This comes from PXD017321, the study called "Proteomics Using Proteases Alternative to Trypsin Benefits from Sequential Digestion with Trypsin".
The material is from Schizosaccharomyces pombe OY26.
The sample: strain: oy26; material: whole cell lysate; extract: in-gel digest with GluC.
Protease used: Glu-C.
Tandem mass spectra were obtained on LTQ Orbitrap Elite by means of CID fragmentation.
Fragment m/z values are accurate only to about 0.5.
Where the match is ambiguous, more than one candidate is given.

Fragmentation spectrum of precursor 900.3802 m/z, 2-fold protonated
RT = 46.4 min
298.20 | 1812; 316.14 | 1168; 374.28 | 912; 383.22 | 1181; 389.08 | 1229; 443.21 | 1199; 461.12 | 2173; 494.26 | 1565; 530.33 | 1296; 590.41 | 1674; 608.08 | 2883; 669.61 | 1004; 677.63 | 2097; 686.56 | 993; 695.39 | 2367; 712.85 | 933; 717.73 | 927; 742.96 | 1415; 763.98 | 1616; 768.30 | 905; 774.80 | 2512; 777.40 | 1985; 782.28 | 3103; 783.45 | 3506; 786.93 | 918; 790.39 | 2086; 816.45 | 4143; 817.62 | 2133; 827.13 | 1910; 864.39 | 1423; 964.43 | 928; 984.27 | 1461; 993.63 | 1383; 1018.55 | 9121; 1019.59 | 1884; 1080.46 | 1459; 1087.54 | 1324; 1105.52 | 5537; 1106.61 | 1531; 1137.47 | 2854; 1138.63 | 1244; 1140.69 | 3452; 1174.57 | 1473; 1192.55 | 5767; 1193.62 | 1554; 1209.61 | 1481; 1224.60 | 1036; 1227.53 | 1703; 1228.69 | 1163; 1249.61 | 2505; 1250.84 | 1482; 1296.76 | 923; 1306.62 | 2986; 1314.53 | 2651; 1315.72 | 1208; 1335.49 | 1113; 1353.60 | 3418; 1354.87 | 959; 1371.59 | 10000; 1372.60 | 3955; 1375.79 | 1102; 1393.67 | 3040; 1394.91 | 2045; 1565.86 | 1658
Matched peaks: 494.26 y5 | 695.39 y8 | 782.28 y9 | 984.27 y11 | 1140.69 y12 | 1227.53 y13 | 1314.53 y14 | 1371.59 y15 | 686.56 y15^2 | 742.96 y16^2 | 316.14 b3 | 816.45 b8 | 1018.55 b10 | 1105.52 b11 | 1192.55 b12 | 1249.61 b13 | 1306.62 b14 | 1393.67 b15 | 783.45 b17^2 | 298.20 b3-H2O | 1087.54 b11-H2O | 1174.57 b12-H2O | 817.62 b8 M+1 | 1019.59 b10 M+1 | 1106.61 b11 M+1 | 1193.62 b12 M+1 | 1228.69 y13 M+1 | 1315.72 y14 M+1 | 1372.60 y15 M+1
Interpretation: IDSIGSSRSDSSGGSGDSE
How sure: 0.99
Other possibilities: none close
Mass error: +0.3 ppm
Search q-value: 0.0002
From protein: 26S proteasome regulatory subunit 8 homolog (let1, P41836)
Position in protein: 247-265
Observed mass: 1798.746 Da